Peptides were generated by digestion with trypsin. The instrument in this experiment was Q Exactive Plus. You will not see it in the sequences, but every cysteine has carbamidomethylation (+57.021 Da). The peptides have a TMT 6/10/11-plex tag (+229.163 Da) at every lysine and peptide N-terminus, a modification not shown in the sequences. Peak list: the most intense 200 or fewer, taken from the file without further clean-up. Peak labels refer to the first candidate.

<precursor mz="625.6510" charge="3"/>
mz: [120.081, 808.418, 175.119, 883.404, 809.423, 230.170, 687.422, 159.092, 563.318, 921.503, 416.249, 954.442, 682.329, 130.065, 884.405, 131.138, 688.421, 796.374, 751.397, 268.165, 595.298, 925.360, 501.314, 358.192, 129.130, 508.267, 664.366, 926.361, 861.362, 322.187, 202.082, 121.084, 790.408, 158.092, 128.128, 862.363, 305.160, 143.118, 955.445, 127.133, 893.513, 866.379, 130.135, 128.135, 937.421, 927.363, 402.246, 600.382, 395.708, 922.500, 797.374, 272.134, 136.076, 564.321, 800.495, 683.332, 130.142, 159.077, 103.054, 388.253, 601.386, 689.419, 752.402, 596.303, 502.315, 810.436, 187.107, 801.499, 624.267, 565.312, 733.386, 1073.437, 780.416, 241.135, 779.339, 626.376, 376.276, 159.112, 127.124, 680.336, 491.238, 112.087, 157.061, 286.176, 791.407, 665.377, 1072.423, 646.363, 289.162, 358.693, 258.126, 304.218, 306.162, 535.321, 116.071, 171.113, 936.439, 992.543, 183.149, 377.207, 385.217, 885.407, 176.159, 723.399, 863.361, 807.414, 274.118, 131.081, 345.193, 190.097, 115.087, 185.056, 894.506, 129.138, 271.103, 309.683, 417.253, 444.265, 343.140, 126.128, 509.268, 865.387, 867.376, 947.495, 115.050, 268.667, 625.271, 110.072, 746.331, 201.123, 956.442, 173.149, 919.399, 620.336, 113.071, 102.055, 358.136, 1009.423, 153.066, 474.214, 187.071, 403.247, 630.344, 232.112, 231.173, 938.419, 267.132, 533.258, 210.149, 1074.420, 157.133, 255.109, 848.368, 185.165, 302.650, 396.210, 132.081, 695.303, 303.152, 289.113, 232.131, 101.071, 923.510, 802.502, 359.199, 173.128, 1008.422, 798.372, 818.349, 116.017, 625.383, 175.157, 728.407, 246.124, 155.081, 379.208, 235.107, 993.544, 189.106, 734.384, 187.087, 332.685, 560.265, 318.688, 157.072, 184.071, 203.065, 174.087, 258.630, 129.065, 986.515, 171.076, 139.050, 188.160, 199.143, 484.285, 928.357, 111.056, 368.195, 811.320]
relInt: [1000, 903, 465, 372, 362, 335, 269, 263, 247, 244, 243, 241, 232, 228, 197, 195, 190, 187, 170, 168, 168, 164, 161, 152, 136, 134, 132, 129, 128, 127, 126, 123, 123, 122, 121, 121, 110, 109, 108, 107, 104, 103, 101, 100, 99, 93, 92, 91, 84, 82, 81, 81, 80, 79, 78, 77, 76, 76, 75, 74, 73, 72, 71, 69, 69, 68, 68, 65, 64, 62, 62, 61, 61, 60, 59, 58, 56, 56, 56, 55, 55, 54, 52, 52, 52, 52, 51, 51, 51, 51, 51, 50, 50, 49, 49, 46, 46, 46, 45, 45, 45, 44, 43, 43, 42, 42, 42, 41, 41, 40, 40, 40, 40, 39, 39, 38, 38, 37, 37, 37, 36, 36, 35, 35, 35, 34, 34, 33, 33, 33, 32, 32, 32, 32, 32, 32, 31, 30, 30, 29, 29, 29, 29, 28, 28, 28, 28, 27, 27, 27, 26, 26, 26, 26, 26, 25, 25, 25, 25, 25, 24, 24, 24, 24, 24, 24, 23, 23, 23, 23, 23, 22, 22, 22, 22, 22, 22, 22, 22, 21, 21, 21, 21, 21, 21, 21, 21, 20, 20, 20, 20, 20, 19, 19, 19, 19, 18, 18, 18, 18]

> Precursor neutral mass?
1873.931 Da, the result of (m/z minus 1.00728) times 3.

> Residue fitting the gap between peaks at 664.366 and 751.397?
The spacing comes out at 87.031. That corresponds to serine (S), residue mass 87.032.

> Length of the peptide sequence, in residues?
14 amino acid residues.

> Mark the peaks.
- immonium R-NH3, 112.087
- immonium F, 120.081
- immonium F isotope, 121.084
- reporter, 126.128
- reporter, 127.124
- reporter, 127.133
- reporter, 128.128
- reporter, 128.135
- reporter, 129.130
- reporter, 129.138
- reporter, 130.135
- reporter, 130.142
- internal-AS-CO, 131.081
- reporter, 131.138
- internal-GL-CO, 143.118
- y_1-NH3, 158.092
- internal-AS, 159.077
- immonium W, 159.092
- internal-GL, 171.113
- internal-SN-CO, 174.087
- y_1, 175.119
- internal-SN-H2O, 184.071
- internal-SN, 202.082
- tag ion, 230.170
- tag ion isotope, 231.173
- y_3-NH3^2, 246.124
- internal-SNS-H2O, 271.103
- internal-SW, 274.118
- internal-SNS, 289.113
- y_2-NH3, 305.160
- y_2-NH3 isotope, 306.162
- y_2, 322.187
- a_1, 388.253
- b_1, 416.249
- b_1 isotope, 417.253
- y_3-NH3, 491.238
- y_3, 508.267
- y_3 isotope, 509.268
- a_2, 535.321
- b_2, 563.318
- b_2 isotope, 564.321
- y_4, 595.298
- y_4 isotope, 596.303
- b_3, 664.366
- y_5, 682.329
- y_5 isotope, 683.332
- a_4, 723.399
- b_4-H2O, 733.386
- b_4-H2O isotope, 734.384
- b_4, 751.397
- b_4 isotope, 752.402
- y_6-NH3, 779.339
- b_5-H2O, 790.408
- b_5-H2O isotope, 791.407
- y_6, 796.374
- y_6 isotope, 797.374
- y_6 2nd isotope, 798.372
- b_5, 808.418
- b_5 isotope, 809.423
- y_7-H2O, 865.387
- y_7-NH3, 866.379
- y_7-NH3 isotope, 867.376
- y_7, 883.404
- y_7 isotope, 884.405
- y_7 2nd isotope, 885.407
- a_6, 893.513
- b_6, 921.503
- b_6 isotope, 922.500
- b_6 2nd isotope, 923.510
- y_8-H2O, 936.439
- y_8-NH3, 937.421
- y_8-NH3 isotope, 938.419
- y_8, 954.442
- y_8 isotope, 955.445
- y_8 2nd isotope, 956.442
- b_7, 992.543
- b_7 isotope, 993.544

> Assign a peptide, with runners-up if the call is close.
WFTSGLASNSSWFR (99%)
Looks chimeric with: M[+15.9949]SCADDFLSVVLNR [z=3] - y_2 289.162, y_3 402.246, y_4 501.314, y_5 600.382, b_3 624.267, b_4 695.303, y_7 800.495, b_6 925.360, b_7 1072.423